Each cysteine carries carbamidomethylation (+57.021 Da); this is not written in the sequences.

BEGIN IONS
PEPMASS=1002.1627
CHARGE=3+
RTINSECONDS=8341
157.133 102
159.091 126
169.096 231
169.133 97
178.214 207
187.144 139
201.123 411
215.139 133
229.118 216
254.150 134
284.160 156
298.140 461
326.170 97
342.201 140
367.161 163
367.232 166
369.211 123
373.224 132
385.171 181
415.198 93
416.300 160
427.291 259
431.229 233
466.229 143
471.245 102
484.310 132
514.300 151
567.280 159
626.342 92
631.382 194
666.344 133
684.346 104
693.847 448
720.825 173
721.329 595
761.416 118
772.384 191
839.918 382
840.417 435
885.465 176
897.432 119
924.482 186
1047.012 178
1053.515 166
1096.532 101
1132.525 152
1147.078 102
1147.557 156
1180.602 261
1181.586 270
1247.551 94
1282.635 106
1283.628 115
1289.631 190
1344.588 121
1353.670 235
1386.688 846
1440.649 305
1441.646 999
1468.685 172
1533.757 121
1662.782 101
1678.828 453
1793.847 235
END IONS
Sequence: EVPAESVTVWIDPLDATQEYTEDLRK
How sure: 0.98
Not ruled out: none close
Modified residues: none
Chemical formula: C133H206N32O47
Calculated mass: 3003.4713 Da
Mass error: -1.7 ppm
Explained intensity: 39%
Bond coverage: 15 of 25
Observed mass: 3003.466 Da
Peak labels: {"imm(W)": 159.091, "a2": 201.123, "b2": 229.118, "internal PAE": 298.140, "b3": 326.170, "internal PAES": 385.171, "internal WID": 415.198, "y3": 416.300, "y4-NH3": 514.300, "y6": 761.416, "y14^2+": 839.918, "y14^2+ isotope": 840.417, "y15^2+": 897.432, "y7": 924.482, "y17^2+": 1047.012, "y8": 1053.515, "y18^2+": 1096.532, "y19^2+": 1147.078, "y9": 1181.586, "y10": 1282.635, "y10 isotope": 1283.628, "y11": 1353.670, "y12": 1468.685, "y14": 1678.828, "y15": 1793.847}

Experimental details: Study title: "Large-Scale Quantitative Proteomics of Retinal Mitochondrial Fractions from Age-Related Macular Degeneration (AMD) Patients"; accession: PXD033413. Organism(s): Homo sapiens. Experimental condition: material: retinal pigment epithelium, organelle-enriched fraction; clinical group: early AMD (Minnesota Grading System stage 2). Digested with trypsin. Data were collected on Orbitrap Fusion Lumos.